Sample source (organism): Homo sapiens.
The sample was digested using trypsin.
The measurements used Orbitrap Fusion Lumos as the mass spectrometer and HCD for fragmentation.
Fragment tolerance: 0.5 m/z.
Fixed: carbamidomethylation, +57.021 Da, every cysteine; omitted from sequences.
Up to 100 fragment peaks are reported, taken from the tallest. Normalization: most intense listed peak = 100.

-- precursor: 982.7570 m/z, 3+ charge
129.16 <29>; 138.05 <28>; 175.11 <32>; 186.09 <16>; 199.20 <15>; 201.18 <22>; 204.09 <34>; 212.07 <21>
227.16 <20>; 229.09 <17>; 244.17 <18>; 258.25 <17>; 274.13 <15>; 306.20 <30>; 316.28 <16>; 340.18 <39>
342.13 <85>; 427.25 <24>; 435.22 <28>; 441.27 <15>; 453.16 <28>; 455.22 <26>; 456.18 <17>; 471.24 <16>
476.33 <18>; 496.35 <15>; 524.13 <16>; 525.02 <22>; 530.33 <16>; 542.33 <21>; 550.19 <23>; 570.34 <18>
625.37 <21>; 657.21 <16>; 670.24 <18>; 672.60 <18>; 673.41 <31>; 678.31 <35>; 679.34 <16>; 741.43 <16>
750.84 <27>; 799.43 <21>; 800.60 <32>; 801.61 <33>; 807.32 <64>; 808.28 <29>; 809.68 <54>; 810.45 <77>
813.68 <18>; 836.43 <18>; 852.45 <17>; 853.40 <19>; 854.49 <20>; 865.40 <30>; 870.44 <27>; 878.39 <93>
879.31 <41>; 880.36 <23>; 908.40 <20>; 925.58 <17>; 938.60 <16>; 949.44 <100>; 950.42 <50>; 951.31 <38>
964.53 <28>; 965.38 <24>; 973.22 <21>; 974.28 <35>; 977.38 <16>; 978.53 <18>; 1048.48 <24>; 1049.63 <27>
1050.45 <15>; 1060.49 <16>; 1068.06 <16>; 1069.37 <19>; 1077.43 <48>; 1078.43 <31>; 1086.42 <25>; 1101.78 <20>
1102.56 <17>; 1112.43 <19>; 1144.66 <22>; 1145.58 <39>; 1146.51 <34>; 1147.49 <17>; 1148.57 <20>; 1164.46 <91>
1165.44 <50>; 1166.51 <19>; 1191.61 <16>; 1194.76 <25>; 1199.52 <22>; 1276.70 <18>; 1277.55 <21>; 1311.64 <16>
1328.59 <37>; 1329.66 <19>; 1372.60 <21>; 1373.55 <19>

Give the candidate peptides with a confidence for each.
SEPNQTENDALEPEDLSQAAEQDEMR (secure)

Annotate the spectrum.
y1 at 175.11; y2 at 306.20; y3 at 435.22; y4 at 550.19; b6 at 657.21; y5 at 678.31; y5 isotope at 679.34; y6 at 807.32; y6 isotope at 808.28; y14++ at 809.68; y7 at 878.39; y7 isotope at 879.31; y8 at 949.44; y8 isotope at 950.42; y9-NH3 at 1060.49; y9 at 1077.43; y9 isotope at 1078.43; b10 at 1086.42; y20++ at 1145.58; y10 at 1164.46; y10 isotope at 1165.44; b11 at 1199.52; y11 at 1277.55; b12 at 1328.59; b12 isotope at 1329.66

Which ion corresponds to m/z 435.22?
m/z 435.22 is y3: the last 3 residues (EMR), charge 1+.

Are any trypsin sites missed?
None present.

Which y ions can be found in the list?
y1, y2, y3, y4, y5, y6, y7, y8, y9, y10, y11, y14 and y20.

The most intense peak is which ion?
The peak at m/z 949.44 is the ion y8, which here means the last 8 residues (AAEQDEMR), charge 1+.